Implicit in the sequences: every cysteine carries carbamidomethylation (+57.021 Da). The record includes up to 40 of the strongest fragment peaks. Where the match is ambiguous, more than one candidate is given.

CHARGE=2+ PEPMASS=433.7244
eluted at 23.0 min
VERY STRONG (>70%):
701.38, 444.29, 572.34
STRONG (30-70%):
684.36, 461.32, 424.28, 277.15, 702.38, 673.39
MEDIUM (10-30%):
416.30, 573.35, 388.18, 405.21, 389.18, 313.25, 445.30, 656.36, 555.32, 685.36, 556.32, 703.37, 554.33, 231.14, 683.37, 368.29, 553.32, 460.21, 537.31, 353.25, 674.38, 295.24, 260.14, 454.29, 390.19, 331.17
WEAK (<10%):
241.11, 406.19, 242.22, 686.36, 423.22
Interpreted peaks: 423.22: y3 +QEF, 242.22: b2 +KL, 313.25: b3 +A, 444.29: b4 +M, 572.34: b5 +Q, 701.38: b6 +E, 277.15: y2-H2O, 405.21: y3-H2O, 555.32: b5-NH3, 683.37: b6-H2O, 684.36: b6-NH3, 416.30: a4, 295.24: b3-H2O or y2, 554.33: y4 or b5-H2O, 424.28: parent-H2O 2+, 445.30: b4 isotope, 573.35: b5 isotope, 685.36: b6-NH3 isotope, 702.38: b6 isotope
ID: KLAMQEF (98%)
Precursor error: -2.9 ppm; Share of listed intensity explained: 65%; Residues whose order the peaks leave open: K1-L2

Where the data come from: organism=Homo sapiens. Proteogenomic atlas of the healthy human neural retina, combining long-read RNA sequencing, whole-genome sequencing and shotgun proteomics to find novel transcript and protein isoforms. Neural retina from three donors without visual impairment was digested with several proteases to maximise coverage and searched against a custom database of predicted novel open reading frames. The peptides result from digestion with chymotrypsin. Note that the instrument was timsTOF Pro 2. Low-resolution MS/MS; allow 0.5 m/z on fragment masses.